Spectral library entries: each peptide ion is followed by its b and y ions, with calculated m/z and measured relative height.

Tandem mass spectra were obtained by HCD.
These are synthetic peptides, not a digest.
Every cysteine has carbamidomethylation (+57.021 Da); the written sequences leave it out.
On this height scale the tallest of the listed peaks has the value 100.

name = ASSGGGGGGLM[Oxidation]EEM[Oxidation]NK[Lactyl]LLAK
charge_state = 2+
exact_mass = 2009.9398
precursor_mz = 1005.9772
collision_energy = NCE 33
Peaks
- m=147.113;h=63 <y1+>
- m=159.076;h=10 <b2+>
- m=218.150;h=94 <y2+>
- m=331.234;h=100 <y3+>
- m=360.151;h=7 <b5+>
- m=444.318;h=62 <y4+>
- m=588.237;h=12 <b9+>
- m=644.434;h=16 <y5+>
- m=758.477;h=29 <y6+>
- m=848.357;h=8 <b11+>
- m=905.512;h=26 <y7+>
- m=1034.555;h=24 <y8+>
- m=1163.598;h=36 <y9+>
- m=1310.633;h=21 <y10+>
- m=1537.760;h=9 <y13+>

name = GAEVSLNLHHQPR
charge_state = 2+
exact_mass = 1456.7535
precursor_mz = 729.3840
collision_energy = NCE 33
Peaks
- m=129.066;h=14 <b2+>
- m=175.119;h=100 <y1+>
- m=258.108;h=70 <b3+>
- m=272.172;h=12 <y2+>
- m=357.177;h=20 <b4+>
- m=400.230;h=27 <y3+>
- m=444.209;h=11 <b5+>
- m=557.293;h=28 <b6+>
- m=671.336;h=42 <b7+>
- m=784.420;h=57 <b8+>

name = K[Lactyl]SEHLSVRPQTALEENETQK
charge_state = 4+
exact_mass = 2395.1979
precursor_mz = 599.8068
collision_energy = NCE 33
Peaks
- m=147.113;h=14 <y1+>
- m=275.171;h=9 <y2+>
- m=277.632;h=5 <b4++>
- m=288.155;h=3 <b2+>
- m=334.174;h=3 <b5++>
- m=376.219;h=23 <y3+>
- m=377.690;h=1 <b6++>
- m=412.223;h=7 <b10+++>
- m=417.198;h=7 <b3+>
- m=445.905;h=15 <b11+++>
- m=469.584;h=4 <b12+++>
- m=505.262;h=13 <y4+>
- m=553.801;h=2 <b9++>
- m=554.257;h=22 <b4+>
- m=617.831;h=18 <b10++>
- m=619.305;h=25 <y5+>
- m=660.676;h=5 <y17+++>
- m=667.341;h=9 <b5+>
- m=668.354;h=59 <b11++>
- m=674.336;h=3 <b17+++>
- m=694.339;h=1 <y12++>
- m=703.873;h=100 <b12++>
- m=732.701;h=4 <y19+++>
- m=748.347;h=29 <y6+>
- m=754.373;h=4 <b6+>
- m=760.415;h=45 <b13++>
- m=821.923;h=2 <y14++>
- m=824.936;h=35 <b14++>
- m=865.439;h=14 <y15++>
- m=877.390;h=32 <y7+>
- m=889.458;h=12 <b15++>
- m=921.981;h=8 <y16++>
- m=946.479;h=6 <b16++>
- m=990.474;h=9 <y8+>
- m=1009.543;h=5 <b8+>
- m=1011.000;h=4 <b17++>
- m=1061.511;h=2 <y9+>
- m=1406.739;h=3 <b12+>

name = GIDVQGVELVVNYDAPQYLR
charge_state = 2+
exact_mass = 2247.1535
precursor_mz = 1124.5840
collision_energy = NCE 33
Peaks
- m=171.113;h=13 <b2+>
- m=175.119;h=32 <y1+>
- m=286.140;h=68 <b3+>
- m=288.203;h=8 <y2+>
- m=385.208;h=10 <b4+>
- m=451.266;h=9 <y3+>
- m=513.267;h=6 <b5+>
- m=669.346;h=7 <y11++>
- m=669.357;h=7 <b7+>
- m=676.378;h=45 <y5+>
- m=747.415;h=100 <y6+>
- m=798.399;h=4 <b8+>
- m=862.442;h=19 <y7+>
- m=911.483;h=5 <b9+>
- m=1010.552;h=5 <b10+>
- m=1025.505;h=17 <y8+>
- m=1139.548;h=48 <y9+>
- m=1238.616;h=72 <y10+>
- m=1337.685;h=43 <y11+>
- m=1450.769;h=33 <y12+>
- m=1579.812;h=45 <y13+>
- m=1678.880;h=8 <y14+>
- m=1735.901;h=29 <y15+>

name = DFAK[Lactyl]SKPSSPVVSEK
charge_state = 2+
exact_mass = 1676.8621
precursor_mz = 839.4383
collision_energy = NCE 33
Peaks
- m=147.113;h=27 <y1+>
- m=263.103;h=27 <b2+>
- m=276.155;h=10 <y2+>
- m=334.140;h=21 <b3+>
- m=363.187;h=40 <y3+>
- m=462.256;h=11 <y4+>
- m=534.256;h=20 <b4+>
- m=621.288;h=9 <b5+>
- m=658.377;h=23 <y6+>
- m=672.872;h=16 <y12++>
- m=708.391;h=11 <y13++>
- m=745.409;h=9 <y7+>
- m=781.925;h=14 <y14++>
- m=832.441;h=6 <y8+>
- m=929.494;h=100 <y9+>
- m=1020.500;h=11 <b9+>
- m=1057.589;h=21 <y10+>
- m=1144.621;h=50 <y11+>

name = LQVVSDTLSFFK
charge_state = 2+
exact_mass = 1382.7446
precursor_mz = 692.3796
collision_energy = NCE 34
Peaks
- m=147.113;h=72 <y1+>
- m=242.150;h=51 <b2+>
- m=294.181;h=68 <y2+>
- m=341.218;h=26 <b3+>
- m=440.287;h=25 <b4+>
- m=441.250;h=51 <y3+>
- m=528.282;h=100 <y4+>
- m=641.366;h=55 <y5+>

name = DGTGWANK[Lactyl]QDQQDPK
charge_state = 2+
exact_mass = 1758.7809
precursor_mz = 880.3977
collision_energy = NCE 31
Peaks
- m=147.113;h=60 <y1+>
- m=244.166;h=100 <y2+>
- m=274.103;h=30 <b3+>
- m=331.125;h=10 <b4+>
- m=359.193;h=34 <y3+>
- m=517.204;h=13 <b5+>
- m=588.241;h=14 <b6+>
- m=615.310;h=30 <y5+>
- m=702.284;h=19 <b7+>
- m=730.337;h=14 <y6+>
- m=822.884;h=21 <y14++>
- m=858.395;h=52 <y7+>
- m=1058.511;h=15 <y8+>
- m=1172.554;h=33 <y9+>
- m=1243.591;h=34 <y10+>